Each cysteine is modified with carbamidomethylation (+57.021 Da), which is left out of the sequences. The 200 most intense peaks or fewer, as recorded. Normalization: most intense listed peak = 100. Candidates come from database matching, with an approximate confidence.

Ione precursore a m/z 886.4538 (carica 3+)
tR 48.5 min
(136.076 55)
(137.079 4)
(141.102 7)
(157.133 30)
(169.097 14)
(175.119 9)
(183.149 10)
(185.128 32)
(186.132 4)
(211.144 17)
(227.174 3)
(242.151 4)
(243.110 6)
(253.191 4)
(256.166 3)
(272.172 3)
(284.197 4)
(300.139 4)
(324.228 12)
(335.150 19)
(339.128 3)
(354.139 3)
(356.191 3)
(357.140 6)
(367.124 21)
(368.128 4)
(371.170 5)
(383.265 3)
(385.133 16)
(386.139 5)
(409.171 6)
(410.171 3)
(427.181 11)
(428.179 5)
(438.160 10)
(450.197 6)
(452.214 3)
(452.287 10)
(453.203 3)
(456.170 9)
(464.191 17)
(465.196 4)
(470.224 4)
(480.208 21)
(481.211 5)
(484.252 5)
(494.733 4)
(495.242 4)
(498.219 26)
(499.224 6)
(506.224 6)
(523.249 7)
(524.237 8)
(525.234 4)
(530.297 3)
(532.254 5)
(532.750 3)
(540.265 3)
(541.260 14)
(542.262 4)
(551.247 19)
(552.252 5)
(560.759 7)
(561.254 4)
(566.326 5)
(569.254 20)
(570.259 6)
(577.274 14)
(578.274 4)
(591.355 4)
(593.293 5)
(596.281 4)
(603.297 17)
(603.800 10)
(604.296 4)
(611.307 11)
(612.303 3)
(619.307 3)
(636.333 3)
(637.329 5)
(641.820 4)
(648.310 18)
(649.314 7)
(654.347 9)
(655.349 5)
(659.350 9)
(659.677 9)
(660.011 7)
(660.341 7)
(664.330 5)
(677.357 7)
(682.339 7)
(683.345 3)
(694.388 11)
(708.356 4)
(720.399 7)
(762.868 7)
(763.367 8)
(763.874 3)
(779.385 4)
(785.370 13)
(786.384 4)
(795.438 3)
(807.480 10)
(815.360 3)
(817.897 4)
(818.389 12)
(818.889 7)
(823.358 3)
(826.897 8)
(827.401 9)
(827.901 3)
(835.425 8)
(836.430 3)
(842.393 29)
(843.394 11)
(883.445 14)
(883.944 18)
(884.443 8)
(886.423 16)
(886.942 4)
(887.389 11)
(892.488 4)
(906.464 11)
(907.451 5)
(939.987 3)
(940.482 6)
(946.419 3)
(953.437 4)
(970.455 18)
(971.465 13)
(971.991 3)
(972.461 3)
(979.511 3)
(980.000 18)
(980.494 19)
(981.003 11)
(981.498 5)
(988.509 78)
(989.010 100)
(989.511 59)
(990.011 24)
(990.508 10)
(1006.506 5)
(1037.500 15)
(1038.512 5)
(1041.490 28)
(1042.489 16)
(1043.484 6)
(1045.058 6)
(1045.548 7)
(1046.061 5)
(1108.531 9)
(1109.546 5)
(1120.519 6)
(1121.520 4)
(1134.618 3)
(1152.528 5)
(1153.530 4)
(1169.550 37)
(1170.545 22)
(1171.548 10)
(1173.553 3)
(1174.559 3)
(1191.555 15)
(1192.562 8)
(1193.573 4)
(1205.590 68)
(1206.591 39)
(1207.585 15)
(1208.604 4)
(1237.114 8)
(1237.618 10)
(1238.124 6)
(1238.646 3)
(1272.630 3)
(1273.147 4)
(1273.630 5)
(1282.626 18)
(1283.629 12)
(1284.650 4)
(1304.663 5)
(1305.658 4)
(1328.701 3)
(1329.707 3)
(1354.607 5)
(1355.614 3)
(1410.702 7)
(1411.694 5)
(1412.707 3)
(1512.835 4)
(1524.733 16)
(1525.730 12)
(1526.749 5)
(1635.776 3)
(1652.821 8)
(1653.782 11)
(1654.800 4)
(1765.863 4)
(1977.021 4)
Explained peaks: 175.12: y1; 335.15: y2; 464.19: y3; 577.27: y4; 648.31: y5; 785.37: y6; 842.39: y7; 970.46: y8; 1041.49: y9; 1169.55: y10; 1282.63: y11; 641.82: y11²⁺; 1410.70: y12; 1524.73: y13; 762.87: y13²⁺; 826.90: y14²⁺; 1765.86: y15; 883.45: y15²⁺; 939.99: y16²⁺; 988.51: y17²⁺; 1045.06: y18²⁺; 1237.11: y22²⁺; 1272.63: y23²⁺; 185.13: b2; 256.17: b3; 569.25: b6; 682.34: b7; 779.39: b8; 892.49: b9; 953.44: y8-NH3; 1152.53: y10-NH3; 1635.78: y14-NH3; 817.90: y14-H2O²⁺; 818.39: y14-NH3²⁺; 979.51: y17-H2O²⁺; 980.00: y17-NH3²⁺; 450.20: b5-H2O; 551.25: b6-H2O; 664.33: b7-H2O; 157.13: a2; 541.26: a6; 654.35: a7; 183.15: internal-LP-CO; 211.14: internal-LP; 227.17: internal-LL; 242.15: internal-LQ; 243.11: internal-QN; 324.23: internal-LPL; 356.19: internal-LQN; 371.17: internal-QNQ; 385.13: internal-AN[Ammonia-loss]DT; 427.18: internal-N[Ammonia-loss]DTL; 452.29: internal-PLLQ; 484.25: internal-LQNQ; 566.33: internal-PLLQN; 694.39: internal-PLLQNQ; 186.13: b2 isotope; 386.14: internal-AN[Ammonia-loss]DT isotope; 465.20: y3 isotope; 542.26: a6 isotope; 552.25: b6-H2O isotope; 570.26: b6 isotope; 578.27: y4 isotope; 649.31: y5 isotope; 655.35: a7 isotope; 683.35: b7 isotope; 763.37: y13²⁺ isotope; 763.87: y13²⁺ 2nd isotope; 818.89: y14-NH3²⁺ isotope; 827.40: y14²⁺ isotope; 827.90: y14²⁺ 2nd isotope; 843.39: y7 isotope; 883.94: y15²⁺ isotope; 884.44: y15²⁺ 2nd isotope; 940.48: y16²⁺ isotope; 971.47: y8 isotope; 972.46: y8 2nd isotope; 980.49: y17-NH3²⁺ isotope; 981.00: y17-NH3²⁺ 2nd isotope; 981.50: y17-NH3²⁺ 3rd isotope; 989.01: y17²⁺ isotope; 989.51: y17²⁺ 2nd isotope; 990.01: y17²⁺ 3rd isotope; 1042.49: y9 isotope; 1043.48: y9 2nd isotope; 1153.53: y10-NH3 isotope; 1170.55: y10 isotope; 1171.55: y10 2nd isotope; 1237.62: y22²⁺ isotope; 1238.12: y22²⁺ 2nd isotope; 1283.63: y11 isotope; 1411.69: y12 isotope; 1412.71: y12 2nd isotope; 1525.73: y13 isotope
Match: IAAN[Ammonia-loss]DTLPLLQNQIQAQGHAIECR
Confidence: 70%
Precursor neutral mass: 2656.340 Da

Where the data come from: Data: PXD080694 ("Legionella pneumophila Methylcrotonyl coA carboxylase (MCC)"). Species listed for the study: Legionella pneumophila subsp. pneumophila and Legionella pneumophila subsp. pneumophila str. Philadelphia 1. Sample details: strain: Philadelphia 1 (ATCC 33152); extract: StrepXT affinity purification, SDS-PAGE gel band. Protein digestion was performed with trypsin. The mass spectrometer used for acquisition was Orbitrap Exploris 240.